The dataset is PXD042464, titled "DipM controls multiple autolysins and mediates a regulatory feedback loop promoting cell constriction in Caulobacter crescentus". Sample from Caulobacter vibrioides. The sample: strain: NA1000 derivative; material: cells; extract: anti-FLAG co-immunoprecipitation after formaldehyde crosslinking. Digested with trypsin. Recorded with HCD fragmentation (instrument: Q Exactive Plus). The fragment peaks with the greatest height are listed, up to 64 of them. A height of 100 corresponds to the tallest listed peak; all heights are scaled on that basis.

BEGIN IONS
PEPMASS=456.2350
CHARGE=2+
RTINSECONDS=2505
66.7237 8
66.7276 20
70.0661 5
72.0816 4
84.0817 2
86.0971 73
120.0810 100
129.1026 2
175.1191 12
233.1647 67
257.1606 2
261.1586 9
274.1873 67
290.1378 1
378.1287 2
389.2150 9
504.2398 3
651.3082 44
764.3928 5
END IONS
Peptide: FIFDDVR (confidence 0.99)
Mods: none
Monoisotopic mass: 910.4549 Da
Explained intensity: 92%
Bond coverage: 6 of 6
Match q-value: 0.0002
Source protein: Glutamine synthetase (glnA, A0A0H3C9D7)
Location: 135-141
Protein's organism: Caulobacter vibrioides
Residues the ladder does not order: none
Fragment annotation:
  72.0816 imm(V)
  86.0971 imm(L/I)
  120.0810 imm(F)
  175.1191 y1
  233.1647 a2
  257.1606 y2-NH3
  261.1586 b2
  274.1873 y2
  378.1287 internal FDD
  389.2150 y3
  504.2398 y4
  651.3082 y5
  764.3928 y6